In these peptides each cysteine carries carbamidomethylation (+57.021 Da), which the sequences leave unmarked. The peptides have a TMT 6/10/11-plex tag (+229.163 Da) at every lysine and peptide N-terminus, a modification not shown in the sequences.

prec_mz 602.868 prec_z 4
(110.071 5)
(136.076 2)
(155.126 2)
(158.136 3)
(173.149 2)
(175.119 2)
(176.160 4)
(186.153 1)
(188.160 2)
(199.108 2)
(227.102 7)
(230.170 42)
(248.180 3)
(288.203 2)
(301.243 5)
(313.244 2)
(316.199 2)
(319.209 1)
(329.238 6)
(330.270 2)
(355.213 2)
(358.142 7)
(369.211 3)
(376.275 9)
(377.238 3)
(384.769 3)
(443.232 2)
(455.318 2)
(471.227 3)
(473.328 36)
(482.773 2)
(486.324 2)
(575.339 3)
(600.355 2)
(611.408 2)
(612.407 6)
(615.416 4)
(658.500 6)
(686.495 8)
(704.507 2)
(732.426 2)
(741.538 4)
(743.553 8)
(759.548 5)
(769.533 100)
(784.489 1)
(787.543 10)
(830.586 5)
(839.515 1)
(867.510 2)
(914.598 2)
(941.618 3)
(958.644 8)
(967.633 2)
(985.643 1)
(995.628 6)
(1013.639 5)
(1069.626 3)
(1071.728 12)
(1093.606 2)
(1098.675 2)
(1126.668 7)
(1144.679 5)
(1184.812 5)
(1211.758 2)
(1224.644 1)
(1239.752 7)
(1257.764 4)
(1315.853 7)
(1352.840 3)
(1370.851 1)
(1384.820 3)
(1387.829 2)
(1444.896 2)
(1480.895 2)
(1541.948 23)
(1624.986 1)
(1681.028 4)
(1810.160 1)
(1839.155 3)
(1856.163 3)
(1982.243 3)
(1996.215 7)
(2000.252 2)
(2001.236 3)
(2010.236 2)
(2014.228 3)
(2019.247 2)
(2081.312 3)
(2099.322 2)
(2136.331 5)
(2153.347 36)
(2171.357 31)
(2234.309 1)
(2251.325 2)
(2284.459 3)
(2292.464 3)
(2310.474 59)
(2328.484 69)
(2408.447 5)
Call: VKT(ph)PEMIIQKPK [high, 99%]
Modified residues: phosphorylation on T3
Intensity explained: 46%
Protein's organism: Homo sapiens
Identified fragments:
- whole tag, 230.170
- a1, 301.243
- b1, 329.238
- int(PEM), 358.142
- y1, 376.275
- y2-18, 455.318
- int(PEMI), 471.227
- y2, 473.328
- a2, 658.500
- b2, 686.495
- b3-98, 769.533
- y3, 830.586
- a3, 839.515
- b3, 867.510
- y4-17, 941.618
- y4, 958.644
- b5-98, 995.628
- y5, 1071.728
- b5, 1093.606
- b6-98, 1126.668
- y6, 1184.812
- b6, 1224.644
- b7-98, 1239.752
- y7, 1315.853
- b8-98, 1352.840
- y8, 1444.896
- b9-98, 1480.895
- y9, 1541.948
- y10-98, 1624.986
- y11-98, 1982.243
- parent, 2408.447

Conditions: Sample from Homo sapiens. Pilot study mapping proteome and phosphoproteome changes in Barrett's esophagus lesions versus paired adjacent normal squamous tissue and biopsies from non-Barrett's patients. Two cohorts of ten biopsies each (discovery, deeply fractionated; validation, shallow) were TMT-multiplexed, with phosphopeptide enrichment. Conditions of this sample: material: esophageal biopsy; multiplexed: Barrett's esophagus, paired adjacent normal and non-Barrett's control biopsies. Digested with trypsin. Analysis was carried out on Q Exactive HF-X. Fragment peaks have been charge-reduced to 1+ wherever their charge could be determined.